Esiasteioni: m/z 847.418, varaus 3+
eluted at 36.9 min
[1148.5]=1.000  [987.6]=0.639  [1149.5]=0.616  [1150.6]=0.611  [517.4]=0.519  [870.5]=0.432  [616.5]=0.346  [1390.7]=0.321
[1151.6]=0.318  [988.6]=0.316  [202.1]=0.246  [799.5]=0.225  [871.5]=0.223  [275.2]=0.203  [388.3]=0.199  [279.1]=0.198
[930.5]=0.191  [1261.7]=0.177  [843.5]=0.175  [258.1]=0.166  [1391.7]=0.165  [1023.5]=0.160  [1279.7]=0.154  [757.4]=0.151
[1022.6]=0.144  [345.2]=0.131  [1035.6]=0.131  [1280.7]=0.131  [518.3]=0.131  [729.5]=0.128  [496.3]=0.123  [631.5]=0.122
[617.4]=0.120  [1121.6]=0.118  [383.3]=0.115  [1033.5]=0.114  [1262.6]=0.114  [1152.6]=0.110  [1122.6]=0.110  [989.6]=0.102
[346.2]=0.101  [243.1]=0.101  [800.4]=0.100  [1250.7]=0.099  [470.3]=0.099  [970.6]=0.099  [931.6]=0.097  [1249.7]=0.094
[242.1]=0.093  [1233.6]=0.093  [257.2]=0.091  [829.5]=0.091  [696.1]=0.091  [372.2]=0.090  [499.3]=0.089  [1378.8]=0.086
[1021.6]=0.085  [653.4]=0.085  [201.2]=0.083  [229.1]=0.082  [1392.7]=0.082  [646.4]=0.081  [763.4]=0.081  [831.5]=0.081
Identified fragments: 275.2 y2 +QK, 388.3 y3 +I, 517.4 y4 +E, 616.5 y5 +V, 729.5 y6 +I, 843.5 y7 +N, 930.5 y8 +S, 987.6 y9 +G, 1150.6 y10 +Y, 1279.7 y11 +E, 496.3 b5, 799.5 b8 +SSE, 870.5 b9 +A, 1033.5 b10 +Y, 1148.5 b11 +D, 1390.7 b13 +LE, 696.1 b13²⁺, 257.2 y2-H2O, 258.1 y2-NH3, 631.5 b12²⁺ or y11-H2O²⁺, 970.6 y17-H2O²⁺ or y9-NH3, 1261.7 b12 or y11-H2O, 518.3 y4 M+1, 617.4 y5 M+1, 800.4 b8 M+1, 931.6 y8 M+1, 988.6 y9 M+1, 1149.5 b11 M+1, 1151.6 y10 M+1, 1280.7 y11 M+1, 1391.7 b13 M+1
Putative IDs:
- LPGEVSSEAYDLEYGSNIVEIQK	very strong
Formula: C112H174N26O41
Theoretical neutral mass: 2539.2330 Da
Order not shown by the fragments: L1-V5, S6-E8, Q22-K23

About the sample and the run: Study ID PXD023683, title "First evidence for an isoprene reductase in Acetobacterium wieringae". The peptides come from proteins digested with trypsin. Spectra were recorded on Orbitrap Fusion Lumos using HCD fragmentation. MS2 resolution: low (0.5 m/z tolerance).